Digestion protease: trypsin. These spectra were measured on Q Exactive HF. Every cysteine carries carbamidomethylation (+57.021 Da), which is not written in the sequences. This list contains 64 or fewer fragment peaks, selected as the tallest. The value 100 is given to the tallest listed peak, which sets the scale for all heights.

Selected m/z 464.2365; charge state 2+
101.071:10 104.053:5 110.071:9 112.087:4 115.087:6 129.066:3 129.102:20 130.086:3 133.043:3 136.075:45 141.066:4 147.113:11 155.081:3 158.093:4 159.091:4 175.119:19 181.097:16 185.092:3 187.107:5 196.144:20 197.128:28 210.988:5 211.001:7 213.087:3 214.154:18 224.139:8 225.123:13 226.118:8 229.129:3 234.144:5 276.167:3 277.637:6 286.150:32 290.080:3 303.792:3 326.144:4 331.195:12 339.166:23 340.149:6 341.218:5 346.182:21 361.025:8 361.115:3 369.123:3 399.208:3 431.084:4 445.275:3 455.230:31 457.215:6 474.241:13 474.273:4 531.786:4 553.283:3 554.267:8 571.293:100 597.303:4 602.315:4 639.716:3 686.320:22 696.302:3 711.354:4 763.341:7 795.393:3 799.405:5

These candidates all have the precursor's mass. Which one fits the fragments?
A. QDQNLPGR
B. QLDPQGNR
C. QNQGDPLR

Choice B (QLDPQGNR).

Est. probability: 99%
Assigned peaks:
571.293: y5
286.150: y5++
455.230: precursor-H2O++
339.166: b3-H2O
686.320: y6
346.182: y3
175.119: y1
214.154: a2
474.241: y4
225.123: b2-NH3
101.071: a1
226.118: internal PQ
554.267: y5-NH3
224.139: b2-H2O
277.637: y5-NH3++
457.215: y4-NH3
340.149: b3-NH3
799.405: y7
158.093: y1-NH3
112.087: imm(R-NH3)
213.087: internal DP
185.092: internal DP-CO